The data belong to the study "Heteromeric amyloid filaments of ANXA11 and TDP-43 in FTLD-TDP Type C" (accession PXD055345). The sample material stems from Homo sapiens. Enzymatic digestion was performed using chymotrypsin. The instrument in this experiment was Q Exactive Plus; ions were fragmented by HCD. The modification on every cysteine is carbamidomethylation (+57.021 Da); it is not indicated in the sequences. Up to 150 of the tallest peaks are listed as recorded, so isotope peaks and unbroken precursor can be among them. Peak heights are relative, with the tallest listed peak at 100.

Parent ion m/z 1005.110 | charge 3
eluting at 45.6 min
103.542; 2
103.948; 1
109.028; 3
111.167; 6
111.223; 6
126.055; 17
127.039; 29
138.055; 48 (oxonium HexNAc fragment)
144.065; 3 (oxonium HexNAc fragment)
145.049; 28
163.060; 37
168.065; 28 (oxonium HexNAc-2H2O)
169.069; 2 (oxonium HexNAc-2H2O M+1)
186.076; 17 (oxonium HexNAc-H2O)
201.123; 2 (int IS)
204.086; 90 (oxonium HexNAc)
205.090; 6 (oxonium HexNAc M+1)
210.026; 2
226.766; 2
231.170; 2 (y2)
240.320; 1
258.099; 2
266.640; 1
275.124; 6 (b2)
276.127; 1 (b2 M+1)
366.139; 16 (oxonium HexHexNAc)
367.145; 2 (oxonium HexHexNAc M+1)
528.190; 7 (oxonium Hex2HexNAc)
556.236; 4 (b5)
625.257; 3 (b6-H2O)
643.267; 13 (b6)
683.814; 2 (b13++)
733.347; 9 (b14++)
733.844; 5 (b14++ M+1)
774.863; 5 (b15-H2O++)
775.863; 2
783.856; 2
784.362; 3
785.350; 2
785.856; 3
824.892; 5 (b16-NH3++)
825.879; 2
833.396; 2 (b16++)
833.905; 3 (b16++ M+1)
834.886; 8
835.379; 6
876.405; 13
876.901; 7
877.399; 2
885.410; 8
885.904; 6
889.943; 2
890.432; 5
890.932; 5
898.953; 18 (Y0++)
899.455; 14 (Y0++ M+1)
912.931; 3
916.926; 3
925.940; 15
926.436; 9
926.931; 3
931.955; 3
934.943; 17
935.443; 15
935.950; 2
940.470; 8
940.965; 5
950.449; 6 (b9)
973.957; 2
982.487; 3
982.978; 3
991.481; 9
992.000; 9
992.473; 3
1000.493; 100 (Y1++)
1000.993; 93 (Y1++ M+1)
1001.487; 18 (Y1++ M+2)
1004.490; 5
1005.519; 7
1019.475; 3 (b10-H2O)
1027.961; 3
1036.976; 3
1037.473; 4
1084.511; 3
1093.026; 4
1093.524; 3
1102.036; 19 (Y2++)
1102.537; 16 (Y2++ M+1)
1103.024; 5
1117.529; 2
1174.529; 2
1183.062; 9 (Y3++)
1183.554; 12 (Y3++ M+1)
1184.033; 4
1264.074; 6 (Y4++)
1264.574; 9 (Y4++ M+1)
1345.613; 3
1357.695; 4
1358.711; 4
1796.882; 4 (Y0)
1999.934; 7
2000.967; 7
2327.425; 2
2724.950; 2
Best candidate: HHSGHSPPISSQN[Glycan:HexNAc2Hex5]VTVL
Assignment confidence: 0.90
Runners-up: none
Formula: C123H197N27O60
Intensity explained: 60%
Bond coverage: 8 of 16
Protein match: Thy-1 membrane glycoprotein (THY1, P04216)
Residues: 107-123
Organism: Homo sapiens
Observed mass: 3012.308 Da